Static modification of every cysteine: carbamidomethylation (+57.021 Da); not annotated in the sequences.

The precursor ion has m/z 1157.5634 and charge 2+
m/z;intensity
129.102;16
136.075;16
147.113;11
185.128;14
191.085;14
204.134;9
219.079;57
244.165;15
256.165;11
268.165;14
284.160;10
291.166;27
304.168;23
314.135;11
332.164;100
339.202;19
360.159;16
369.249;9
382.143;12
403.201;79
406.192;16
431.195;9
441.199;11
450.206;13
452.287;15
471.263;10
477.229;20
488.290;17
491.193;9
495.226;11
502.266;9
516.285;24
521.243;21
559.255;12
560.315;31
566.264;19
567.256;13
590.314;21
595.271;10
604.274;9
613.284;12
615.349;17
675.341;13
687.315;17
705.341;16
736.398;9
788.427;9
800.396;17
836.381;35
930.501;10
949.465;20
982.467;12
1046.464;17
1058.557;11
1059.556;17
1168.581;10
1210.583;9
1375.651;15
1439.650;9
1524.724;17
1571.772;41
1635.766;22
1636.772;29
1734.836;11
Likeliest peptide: M(+15.99)ALALYPVSM(+15.99)QQIMDIADSGK
Confidence: almost certain
Theoretical neutral mass: 2313.1055 Da
Mass error: +2.9 ppm
Matched intensity: 70%
Measured neutral mass: 2313.112 Da
Stretches of unproven order: M1-A2, P7-V8, S9-Q12
Fragment assignments: 129.102 y1-H2O | 136.075 imm. Y | 147.113 y1 | 185.128 internal-AL | 191.085 a2 | 204.134 y2 | 219.079 b2 | 256.165 internal-ALA | 268.165 b3-CH4SO | 284.160 internal-PVS | 291.166 y3 | 304.168 a3 | 332.164 b3 | 339.202 b4-CH4SO | 360.159 internal-IMD | 369.249 internal-ALAL | 403.201 b4 | 406.192 y4 | 431.195 internal-PVSM(+15.99) | 452.287 b5-CH4SO | 477.229 y5 | 488.290 a5 | 491.193 internal-SM(+15.99)QQ | 516.285 b5 | 559.255 internal-PVSM(+15.99)Q | 590.314 y6 | 615.349 b6-CH4SO | 687.315 internal-PVSM(+15.99)QQ | 705.341 y7 | 836.381 y8 | 949.465 y9 | 1375.651 y13-CH4SO | 1439.650 y13 | 1571.772 y15-CH4SO | 1635.766 y15 | 1636.772 y15 isotope | 1734.836 y16-CH4SO

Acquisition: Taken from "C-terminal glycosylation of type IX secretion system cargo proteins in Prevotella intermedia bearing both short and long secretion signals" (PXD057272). Organism(s): Prevotella intermedia ATCC 25611 = DSM 20706. Conditions of this sample: strain: ATCC 25611; medium: brain-heart infusion and tryptic soy broth with hemin, vitamin K and cysteine; time: 24 h growth. The protease used was trypsin. Spectra from Orbitrap Fusion Lumos.